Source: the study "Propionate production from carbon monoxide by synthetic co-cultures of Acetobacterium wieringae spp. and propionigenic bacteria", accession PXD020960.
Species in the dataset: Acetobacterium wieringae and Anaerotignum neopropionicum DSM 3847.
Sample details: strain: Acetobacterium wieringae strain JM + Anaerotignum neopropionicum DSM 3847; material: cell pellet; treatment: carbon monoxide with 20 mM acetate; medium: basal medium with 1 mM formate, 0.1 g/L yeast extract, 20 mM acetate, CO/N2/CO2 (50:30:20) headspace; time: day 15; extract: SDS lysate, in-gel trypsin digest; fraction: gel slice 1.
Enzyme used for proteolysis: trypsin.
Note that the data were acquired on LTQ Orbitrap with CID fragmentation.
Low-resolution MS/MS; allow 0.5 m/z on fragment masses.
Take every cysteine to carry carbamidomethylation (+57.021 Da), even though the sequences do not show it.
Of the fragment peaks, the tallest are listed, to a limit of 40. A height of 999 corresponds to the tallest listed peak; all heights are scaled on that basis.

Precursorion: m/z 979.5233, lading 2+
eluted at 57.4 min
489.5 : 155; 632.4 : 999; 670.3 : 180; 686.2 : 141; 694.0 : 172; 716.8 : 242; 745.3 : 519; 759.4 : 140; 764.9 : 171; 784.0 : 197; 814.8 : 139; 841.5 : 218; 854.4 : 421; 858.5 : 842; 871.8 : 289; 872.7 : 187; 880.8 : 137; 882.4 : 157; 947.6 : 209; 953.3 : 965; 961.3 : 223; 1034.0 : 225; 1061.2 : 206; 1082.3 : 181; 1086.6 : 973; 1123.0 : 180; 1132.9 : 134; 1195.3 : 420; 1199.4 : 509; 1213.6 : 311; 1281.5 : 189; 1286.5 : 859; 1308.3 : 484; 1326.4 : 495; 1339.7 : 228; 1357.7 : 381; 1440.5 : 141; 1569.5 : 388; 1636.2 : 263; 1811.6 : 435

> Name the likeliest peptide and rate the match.
IADETAASLVEILNEIEK (99%)

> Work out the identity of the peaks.
m/z 632.4: y5
m/z 745.3: y6
m/z 858.5: y7
m/z 1086.6: y9
m/z 1199.4: y10
m/z 1286.5: y11
m/z 1357.7: y12
m/z 759.4: b8
m/z 1213.6: b12
m/z 1440.5: b14
m/z 1569.5: b15
m/z 841.5: y7-NH3
m/z 1339.7: y12-H2O
m/z 670.3: y12-H2O^2
m/z 854.4: b9-H2O
m/z 953.3: b10-H2O
m/z 1082.3: b11-H2O

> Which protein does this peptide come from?
Methyl-accepting chemotaxis protein IV (tap_14, A0A1F2PII5, Acetobacterium wieringae), residues 934 to 951 (not unique: other genes encoding it, 2).

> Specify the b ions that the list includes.
b8, b12, b14 and b15.

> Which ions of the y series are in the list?
y5, y6, y7, y9, y10, y11 and y12.